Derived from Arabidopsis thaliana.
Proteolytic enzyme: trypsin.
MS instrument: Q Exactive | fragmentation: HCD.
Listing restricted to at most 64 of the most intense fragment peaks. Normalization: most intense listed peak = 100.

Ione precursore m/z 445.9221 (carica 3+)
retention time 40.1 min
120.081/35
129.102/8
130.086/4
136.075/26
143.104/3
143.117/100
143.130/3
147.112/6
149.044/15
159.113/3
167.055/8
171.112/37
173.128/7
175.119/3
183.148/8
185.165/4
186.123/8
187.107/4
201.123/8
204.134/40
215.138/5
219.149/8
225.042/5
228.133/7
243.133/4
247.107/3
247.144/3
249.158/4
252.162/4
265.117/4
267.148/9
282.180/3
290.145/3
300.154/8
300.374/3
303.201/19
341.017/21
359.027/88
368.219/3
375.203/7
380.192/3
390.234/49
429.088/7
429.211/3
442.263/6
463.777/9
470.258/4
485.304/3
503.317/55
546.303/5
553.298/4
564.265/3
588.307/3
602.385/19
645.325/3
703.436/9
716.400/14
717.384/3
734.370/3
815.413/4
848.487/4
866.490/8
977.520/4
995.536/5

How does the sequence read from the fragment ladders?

For precursor m/z 445.9221 and charge 3+: neutral mass 1334.744 Da.

y series, C-terminal residue first, counted from water plus a proton (19.018):
y1 147.112: +128.094 = K
y2 204.134: +57.022 = G
y3 303.201: +99.067 = V
y4 390.234: +87.033 = S
y5 503.317: +113.083 = L/I
y6 602.385: +99.068 = V
y7 703.436: +101.051 = T
y8 866.490: +163.054 = Y
y9 995.536: +129.046 = E
How far from the last y ion to MH+? 340.22 = an open gap

Stepping through the b ions from the N-terminus, beginning from a proton (1.007):
b2 171.112: +170.105 = a gap that could be A + V, or G + L/I
b3 228.133: +57.021 = G
b5 470.258: +242.125 = a gap that could be E + L/I, or K + N
b7 734.370: +264.112 = a gap that could be T + Y

Across the two ladders, b 228.133 to the complement of y 995.536: 113.09 = L/I

What the steps support is [170.105]GLEYTVLSVGK; they leave the rest open. Each L may be isoleucine.

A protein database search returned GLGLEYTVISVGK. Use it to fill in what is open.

GL accounts for the 170.105 gap (calc. 170.106).
Peptide mass: 1334.745 Da (calculated).

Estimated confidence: confident
Peak assignments: 129.10 (y1-H2O); 130.09 (y1-NH3); 136.08 (imm Y); 143.12 (a2); 147.11 (y1); 171.11 (b2); 173.13 (TV-CO internal); 186.12 (y2-H2O); 187.11 (y2-NH3); 201.12 (TV internal); 204.13 (y2); 215.14 (LE-CO internal); 228.13 (b3); 243.13 (LE internal); 247.11 (YT-H2O internal); 252.16 (y5++); 265.12 (YT internal); 300.15 (GLE internal); 303.20 (y3); 390.23 (y4); 442.26 (a5); 470.26 (b5); 485.30 (y5-H2O); 503.32 (y5); 546.30 (y10-NH3++); 602.39 (y6); 703.44 (y7); 734.37 (b7); 848.49 (y8-H2O); 866.49 (y8); 977.52 (y9-H2O); 995.54 (y9)